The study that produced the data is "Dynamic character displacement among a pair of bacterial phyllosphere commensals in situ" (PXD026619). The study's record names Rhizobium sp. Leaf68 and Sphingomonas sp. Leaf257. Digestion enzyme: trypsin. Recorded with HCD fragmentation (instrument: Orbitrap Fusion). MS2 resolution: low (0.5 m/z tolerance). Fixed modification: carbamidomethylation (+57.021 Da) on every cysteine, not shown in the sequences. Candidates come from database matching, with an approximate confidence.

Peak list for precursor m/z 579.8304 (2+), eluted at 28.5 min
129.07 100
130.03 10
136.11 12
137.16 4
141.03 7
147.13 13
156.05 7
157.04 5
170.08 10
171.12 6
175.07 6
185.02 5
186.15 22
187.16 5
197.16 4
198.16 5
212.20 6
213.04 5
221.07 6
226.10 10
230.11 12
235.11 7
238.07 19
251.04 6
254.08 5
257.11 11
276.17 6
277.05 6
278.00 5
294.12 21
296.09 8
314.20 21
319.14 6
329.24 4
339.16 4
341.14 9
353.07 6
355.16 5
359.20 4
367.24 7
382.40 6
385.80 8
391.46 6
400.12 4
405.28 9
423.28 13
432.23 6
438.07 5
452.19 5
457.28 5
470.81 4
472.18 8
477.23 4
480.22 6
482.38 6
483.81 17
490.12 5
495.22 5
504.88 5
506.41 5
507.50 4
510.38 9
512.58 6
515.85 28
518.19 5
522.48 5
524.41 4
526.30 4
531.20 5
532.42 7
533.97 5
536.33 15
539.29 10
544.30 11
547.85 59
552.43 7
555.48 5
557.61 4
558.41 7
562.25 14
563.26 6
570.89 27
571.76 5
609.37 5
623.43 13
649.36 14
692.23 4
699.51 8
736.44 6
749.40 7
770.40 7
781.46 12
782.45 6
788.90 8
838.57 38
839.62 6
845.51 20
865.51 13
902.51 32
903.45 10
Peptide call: AGKGPVILEM[Oxidation]K 0.99
Molecular formula: C51H91N13O15S; Bonds covered: 9 of 10; Protein: Pyruvate dehydrogenase E1 component subunit alpha (pdhA, A0A147HUL1); Measured neutral mass: 1157.646 Da; Order taken from the database: P5-V6
Peaks accounted for: 129.07 [b2], 147.13 [y1], 257.11 [b3], 276.17 [y2-H2O], 294.12 [y2], 296.09 [b4-H2O], 314.20 [b4], 405.28 [y3-H2O], 423.28 [y3 or y7 2+], 510.38 [b6], 515.85 [y9 2+], 536.33 [y4], 544.30 [y10 2+], 570.89 [p-H2O 2+], 623.43 [b7], 649.36 [y5], 736.44 [b8], 845.51 [y7], 865.51 [b9], 902.51 [y8], 903.45 [y8 isotope]